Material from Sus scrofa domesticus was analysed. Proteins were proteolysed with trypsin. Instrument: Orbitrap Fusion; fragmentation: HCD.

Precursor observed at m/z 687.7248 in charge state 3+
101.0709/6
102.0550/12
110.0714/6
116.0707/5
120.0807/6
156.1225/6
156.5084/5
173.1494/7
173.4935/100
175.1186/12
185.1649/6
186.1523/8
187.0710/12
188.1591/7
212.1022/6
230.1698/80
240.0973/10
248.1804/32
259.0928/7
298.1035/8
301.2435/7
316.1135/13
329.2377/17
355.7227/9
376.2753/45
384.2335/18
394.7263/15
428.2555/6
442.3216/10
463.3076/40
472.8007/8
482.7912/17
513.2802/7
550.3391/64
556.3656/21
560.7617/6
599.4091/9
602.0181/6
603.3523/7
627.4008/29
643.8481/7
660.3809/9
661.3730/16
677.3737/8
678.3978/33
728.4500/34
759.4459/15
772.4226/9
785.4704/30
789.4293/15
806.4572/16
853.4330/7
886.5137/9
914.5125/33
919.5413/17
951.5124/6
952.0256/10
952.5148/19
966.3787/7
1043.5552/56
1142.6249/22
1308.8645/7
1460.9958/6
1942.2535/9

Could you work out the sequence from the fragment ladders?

Precursor neutral mass is 2060.153 Da (m/z 687.7248, charge state 3+).

y series, reading in from the C-terminus, initial value water plus a proton (19.018):
y1 376.2753: +357.2575 = K(+229.16)
y2 463.3076: +87.0323 = S
y3 550.3391: +87.0315 = S
y4 678.3978: +128.0587 = Q
y5 806.4572: +128.0594 = Q
y6 919.5413: +113.0841 = L/I
From the last y ion to the intact peptide (MH+): 1141.62 = a gap, not read here

Series: b; read from: N-terminus; start: a proton (1.007):
b1 329.2377: +328.2304 = V with the terminal +229.16
b2 442.3216: +113.0839 = L/I
b3 556.3656: +114.0440 = N
b4 627.4008: +71.0352 = A
b5 728.4500: +101.0492 = T
b6 785.4704: +57.0204 = G
b7 914.5125: +129.0421 = E
b8 1043.5552: +129.0427 = E
b9 1142.6249: +99.0697 = V

The matched peptide reads (+229.16)-VLNATGEEVIQQSSK(+229.16) and has a calculated mass of 2060.152 Da. The ladders do not distinguish L from I.

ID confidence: 99%
Ions assigned: 230.17 = whole tag, 550.34 = y3+, 1043.56 = b8+, 376.28 = y1+, 463.31 = y2+, 728.45 = b5+, 914.51 = b7+, 678.40 = y4+, 785.47 = b6+, 627.40 = b4+, 1142.62 = b9+, 556.37 = b3+, 919.54 = y6+, 329.24 = b1+, 806.46 = y5+, 661.37 = y4-NH3+, 789.43 = y5-NH3+, 394.73 = y5-H2O++, 316.11 = internal GEE, 187.07 = internal GE, 102.06 = Imm-E, 442.32 = b2+, 886.51 = a7+, 660.38 = y4-H2O+, 599.41 = a4+, 298.10 = internal GEE-H2O, 259.09 = internal EE, 301.24 = a1+, 101.07 = Imm-Q